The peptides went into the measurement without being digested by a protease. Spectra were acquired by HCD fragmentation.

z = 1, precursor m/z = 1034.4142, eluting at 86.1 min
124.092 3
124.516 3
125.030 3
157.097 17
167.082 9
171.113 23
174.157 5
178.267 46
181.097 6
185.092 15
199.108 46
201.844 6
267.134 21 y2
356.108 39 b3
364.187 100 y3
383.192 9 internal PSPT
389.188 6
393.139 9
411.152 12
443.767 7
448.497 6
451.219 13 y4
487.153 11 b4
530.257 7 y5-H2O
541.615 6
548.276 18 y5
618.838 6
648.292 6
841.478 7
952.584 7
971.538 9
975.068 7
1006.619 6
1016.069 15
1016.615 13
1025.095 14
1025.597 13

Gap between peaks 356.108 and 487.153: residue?
Between the peaks lies a gap of 131.045, matching methionine (M), for which the residue mass is 131.040.

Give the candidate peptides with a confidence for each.
* (pyro)-QDEMPSPTF, probability 0.99

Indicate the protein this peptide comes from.
Apolipoprotein C-II (APOC2, P02655), residues 28 to 36.

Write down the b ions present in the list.
b3 and b4.

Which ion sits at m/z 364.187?
The signal at m/z 364.187 corresponds to y3, namely the last 3 residues (PTF), charge 1+.

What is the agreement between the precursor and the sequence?
Error +0.6 ppm vs. calculated m/z 1034.4135.